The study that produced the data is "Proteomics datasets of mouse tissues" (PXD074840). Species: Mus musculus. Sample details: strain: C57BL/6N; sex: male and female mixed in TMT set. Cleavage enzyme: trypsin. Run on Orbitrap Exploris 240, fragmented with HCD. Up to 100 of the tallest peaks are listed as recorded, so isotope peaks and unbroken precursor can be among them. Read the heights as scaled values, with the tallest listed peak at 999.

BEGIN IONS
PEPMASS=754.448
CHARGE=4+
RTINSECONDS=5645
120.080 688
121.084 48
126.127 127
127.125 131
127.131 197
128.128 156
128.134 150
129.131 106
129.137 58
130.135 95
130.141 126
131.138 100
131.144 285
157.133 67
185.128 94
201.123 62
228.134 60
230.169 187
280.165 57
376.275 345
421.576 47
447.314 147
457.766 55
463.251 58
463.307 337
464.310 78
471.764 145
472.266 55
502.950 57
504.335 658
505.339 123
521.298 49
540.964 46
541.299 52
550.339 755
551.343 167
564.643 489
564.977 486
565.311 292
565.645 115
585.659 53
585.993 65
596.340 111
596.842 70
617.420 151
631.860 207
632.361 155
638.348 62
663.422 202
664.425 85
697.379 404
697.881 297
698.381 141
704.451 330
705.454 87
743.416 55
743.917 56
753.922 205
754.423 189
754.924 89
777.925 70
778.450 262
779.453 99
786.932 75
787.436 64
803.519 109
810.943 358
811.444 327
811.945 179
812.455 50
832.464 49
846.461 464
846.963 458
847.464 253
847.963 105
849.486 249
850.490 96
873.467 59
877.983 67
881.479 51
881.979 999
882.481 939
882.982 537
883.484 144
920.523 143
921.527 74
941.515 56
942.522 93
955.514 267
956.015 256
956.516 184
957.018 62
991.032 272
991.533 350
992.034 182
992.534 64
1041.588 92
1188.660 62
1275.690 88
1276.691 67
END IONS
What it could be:
1. NQDK(+229.16)NIVFSPLSISAALALVSLGAK(+229.16), 99%
Elemental formula: C131[13C]8H234N32[15N]2O39; Theoretical neutral mass: 3013.7582 Da; Bond coverage: 12 of 24; Order taken from the database: N1-I6, P10-L11, I13-L19
Peak identities: 120.080 -> immonium F, 121.084 -> immonium F 13C, 126.127 -> tag reporter, 127.125 -> tag reporter, 127.131 -> tag reporter, 128.128 -> tag reporter, 128.134 -> tag reporter, 129.131 -> tag reporter, 129.137 -> tag reporter, 130.135 -> tag reporter, 130.141 -> tag reporter, 131.138 -> tag reporter, 131.144 -> tag reporter, 230.169 -> intact tag, 376.275 -> y1+, 447.314 -> y2+, 463.251 -> b6-NH3++, 471.764 -> b6++, 472.266 -> b6++ 13C, 504.335 -> y3+, 505.339 -> y3+ 13C, 521.298 -> b7++, 617.420 -> y4+, 638.348 -> b9++, 697.379 -> b4-H2O+, 698.381 -> b4-H2O+ 13C, 704.451 -> y5+, 705.454 -> y5+ 13C, 743.416 -> b11++, 743.917 -> b11++ 13C, 777.925 -> b12-H2O++, 786.932 -> b12++, 787.436 -> b12++ 13C, 803.519 -> y6+, 877.983 -> b14-H2O++, 942.522 -> b6+, 1041.588 -> b7+, 1188.660 -> b8+, 1275.690 -> b9+, 1276.691 -> b9+ 13C